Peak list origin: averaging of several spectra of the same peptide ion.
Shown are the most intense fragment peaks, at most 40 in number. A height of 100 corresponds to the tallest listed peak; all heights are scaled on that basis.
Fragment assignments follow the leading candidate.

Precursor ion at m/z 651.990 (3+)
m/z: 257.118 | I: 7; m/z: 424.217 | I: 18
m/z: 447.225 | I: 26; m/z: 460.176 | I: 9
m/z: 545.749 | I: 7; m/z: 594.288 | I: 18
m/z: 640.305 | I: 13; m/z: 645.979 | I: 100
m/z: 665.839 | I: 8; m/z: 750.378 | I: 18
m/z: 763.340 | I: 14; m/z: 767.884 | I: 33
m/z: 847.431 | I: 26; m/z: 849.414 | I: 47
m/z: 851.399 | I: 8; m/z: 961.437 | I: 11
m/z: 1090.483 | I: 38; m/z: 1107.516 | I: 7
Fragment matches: b2+ (257.118); y9++ (424.217); y5+ (447.225); b4-NH3+ (460.176); b9-NH3++ (545.749); y6+ (594.288); precursor-H2O+++ (645.979); y13++ (665.839); y8+ (750.378); b6-NH3+ (763.340); y15++ (767.884); y9+ (847.431); y16++ (849.414); b8-NH3+ (961.437); b9-NH3+ (1090.483); b9+ (1107.516)
Interpretation: QQYGFRPTEPVGFGGASR, 90%
Monoisotopic mass: 1952.9493 Da
Bond coverage: 7 of 17

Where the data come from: This sample is of Zea mays origin. Fragment ions were generated by CID.